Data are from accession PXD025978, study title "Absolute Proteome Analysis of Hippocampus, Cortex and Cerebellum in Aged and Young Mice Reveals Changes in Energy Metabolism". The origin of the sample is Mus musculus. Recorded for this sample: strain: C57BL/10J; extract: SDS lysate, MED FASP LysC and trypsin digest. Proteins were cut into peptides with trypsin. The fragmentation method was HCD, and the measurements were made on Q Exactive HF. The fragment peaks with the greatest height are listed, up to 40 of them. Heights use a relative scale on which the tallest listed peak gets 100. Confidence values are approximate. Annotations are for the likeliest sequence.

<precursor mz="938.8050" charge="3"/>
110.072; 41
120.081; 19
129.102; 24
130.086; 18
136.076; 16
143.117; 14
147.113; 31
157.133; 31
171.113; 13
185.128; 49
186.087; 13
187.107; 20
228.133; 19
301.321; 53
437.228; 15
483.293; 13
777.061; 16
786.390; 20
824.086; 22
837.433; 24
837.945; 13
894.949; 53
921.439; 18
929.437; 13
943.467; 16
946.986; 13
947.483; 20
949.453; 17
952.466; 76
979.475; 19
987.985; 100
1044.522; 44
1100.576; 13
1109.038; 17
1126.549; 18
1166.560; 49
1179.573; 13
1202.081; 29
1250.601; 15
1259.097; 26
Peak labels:
* 147.113 = y1 +K
* 949.453 = y7
* 837.433 = y15++
* 894.949 = y16++ +D
* 952.466 = y17++ +N[Deamidated]
* 987.985 = y18++ +A
* 1044.522 = y19++ +L
* 1109.038 = y20++ +E
* 1166.560 = y21++ +D
* 1202.081 = y22++ +A
* 1259.097 = y23++ +N
* 185.128 = b2 +AL
* 483.293 = b5 +INA
* 129.102 = y1-H2O
* 130.086 = y1-NH3
* 943.467 = y17-H2O++
* 979.475 = y18-NH3++
* 1250.601 = y23-NH3++
* 157.133 = a2
* 143.117 = int. VA-CO
* 171.113 = int. VA
* 186.087 = int. NA
* 228.133 = int. IN
* 110.072 = imm. H
Hits: {"ALINADELAN[Deamidated]DVAGAEALLDRHQEHK": "90%"}
Theoretical neutral mass: 2813.3944 Da
Error: -0.4 ppm
Source protein: Spectrin alpha chain, non-erythrocytic 1 (Sptan1, P16546)
Residues the ladder does not order: A1-L2, V12-L19, D20-H25